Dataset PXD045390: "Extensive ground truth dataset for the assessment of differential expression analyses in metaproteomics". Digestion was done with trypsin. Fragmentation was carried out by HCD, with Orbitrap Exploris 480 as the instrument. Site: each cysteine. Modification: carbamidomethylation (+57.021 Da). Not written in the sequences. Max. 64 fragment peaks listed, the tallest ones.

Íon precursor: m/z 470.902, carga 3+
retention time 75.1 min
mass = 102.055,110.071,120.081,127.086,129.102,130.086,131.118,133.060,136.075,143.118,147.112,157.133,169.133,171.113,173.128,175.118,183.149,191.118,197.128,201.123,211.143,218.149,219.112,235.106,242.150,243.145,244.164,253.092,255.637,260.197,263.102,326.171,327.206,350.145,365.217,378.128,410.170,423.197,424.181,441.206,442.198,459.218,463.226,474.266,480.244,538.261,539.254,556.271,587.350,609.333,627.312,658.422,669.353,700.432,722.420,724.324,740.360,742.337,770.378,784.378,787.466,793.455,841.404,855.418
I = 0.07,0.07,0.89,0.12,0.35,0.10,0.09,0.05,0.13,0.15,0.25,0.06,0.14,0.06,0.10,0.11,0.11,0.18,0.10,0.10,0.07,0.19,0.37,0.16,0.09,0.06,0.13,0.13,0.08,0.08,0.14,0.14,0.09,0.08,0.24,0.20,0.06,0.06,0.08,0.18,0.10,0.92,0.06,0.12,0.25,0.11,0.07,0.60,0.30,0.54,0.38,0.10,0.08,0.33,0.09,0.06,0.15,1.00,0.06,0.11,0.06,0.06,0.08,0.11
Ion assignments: 147.112 [y1]; 218.149 [y2]; 365.217 [y3]; 480.244 [y4]; 627.312 [y5]; 742.337 [y6]; 855.418 [y7]; 243.145 [b2]; 459.218 [b4]; 556.271 [b5]; 669.353 [b6]; 784.378 [b7]; 129.102 [y1-H2O]; 130.086 [y1-NH3]; 201.123 [y2-NH3]; 724.324 [y6-H2O]; 441.206 [b4-H2O]; 538.261 [b5-H2O]; 183.149 [int PL-CO]; 191.118 [int FA-CO]; 211.143 [int PL]; 219.112 [int FA]; 235.106 [int DF-CO]; 263.102 [int DF]; 326.171 [int PLD]; 378.128 [int DFD]; 410.170 [int FDF]; 102.055 [imm E]; 120.081 [imm F]
Possible identities: {"KNSEPLDFDFAK": "high"}
Modifications: none
Theoretical neutral mass: 1409.6827 Da
Matched intensity: 65%
Bond coverage: 9 of 11
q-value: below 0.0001
Measured neutral mass: 1409.684 Da
Residues whose order the peaks leave open: K1-N2, S3-E4